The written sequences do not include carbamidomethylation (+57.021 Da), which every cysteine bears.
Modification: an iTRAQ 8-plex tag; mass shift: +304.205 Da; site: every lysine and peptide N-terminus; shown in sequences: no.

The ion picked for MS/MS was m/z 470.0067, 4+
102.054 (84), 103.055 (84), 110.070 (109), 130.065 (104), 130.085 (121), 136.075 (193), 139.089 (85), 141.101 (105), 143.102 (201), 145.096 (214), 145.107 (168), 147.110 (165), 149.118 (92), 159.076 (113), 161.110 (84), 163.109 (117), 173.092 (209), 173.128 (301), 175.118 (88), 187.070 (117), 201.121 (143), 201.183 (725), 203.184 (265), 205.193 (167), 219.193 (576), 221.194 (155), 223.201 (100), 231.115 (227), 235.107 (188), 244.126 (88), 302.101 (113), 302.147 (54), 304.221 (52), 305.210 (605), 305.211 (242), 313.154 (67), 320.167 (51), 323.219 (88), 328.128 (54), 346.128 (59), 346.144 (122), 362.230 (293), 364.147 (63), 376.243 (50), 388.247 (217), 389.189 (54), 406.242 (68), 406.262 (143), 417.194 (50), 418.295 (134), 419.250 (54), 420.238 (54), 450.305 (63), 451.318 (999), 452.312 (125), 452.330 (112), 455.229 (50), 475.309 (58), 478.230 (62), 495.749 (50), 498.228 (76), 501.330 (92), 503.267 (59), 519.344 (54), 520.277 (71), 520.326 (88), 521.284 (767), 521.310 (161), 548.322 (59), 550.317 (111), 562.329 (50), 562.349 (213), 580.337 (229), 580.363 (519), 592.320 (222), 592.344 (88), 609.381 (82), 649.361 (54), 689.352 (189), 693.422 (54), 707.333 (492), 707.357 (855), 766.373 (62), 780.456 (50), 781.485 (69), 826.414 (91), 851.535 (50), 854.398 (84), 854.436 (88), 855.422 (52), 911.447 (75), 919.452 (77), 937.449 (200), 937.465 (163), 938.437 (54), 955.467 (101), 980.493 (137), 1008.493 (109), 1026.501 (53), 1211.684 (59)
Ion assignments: [(451.318, "y1 +K"), (580.363, "y2 +E"), (406.262, "b1 +T"), (521.284, "b2 +D"), (592.320, "b3 +A"), (707.357, "b4 +D"), (854.436, "b5 +F"), (955.467, "b6 +T"), (1026.501, "b7 +A"), (562.349, "y2-H2O"), (503.267, "b2-H2O"), (689.352, "b4-H2O"), (937.449, "b6-H2O"), (1008.493, "b7-H2O"), (102.054, "E immonium"), (305.211, "tag ion")]
Possible sequences:
  TDADFTAASLEK [almost certain]
Elemental formula: C68[13C]14H133N19[15N]2O28
Share of listed intensity explained: 31%
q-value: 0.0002
Observed mass: 1875.998 Da
Order not shown by the fragments: A8-L10

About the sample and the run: This sample is of Arachis hypogaea origin. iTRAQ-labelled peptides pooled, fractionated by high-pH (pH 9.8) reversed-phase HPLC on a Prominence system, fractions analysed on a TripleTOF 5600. Sample details: run type: fraction series; material: shell; extract: high-pH reversed-phase peptide fraction; itraq channels: mixed treatment conditions. Digest: trypsin. Instrument: TripleTOF 5600.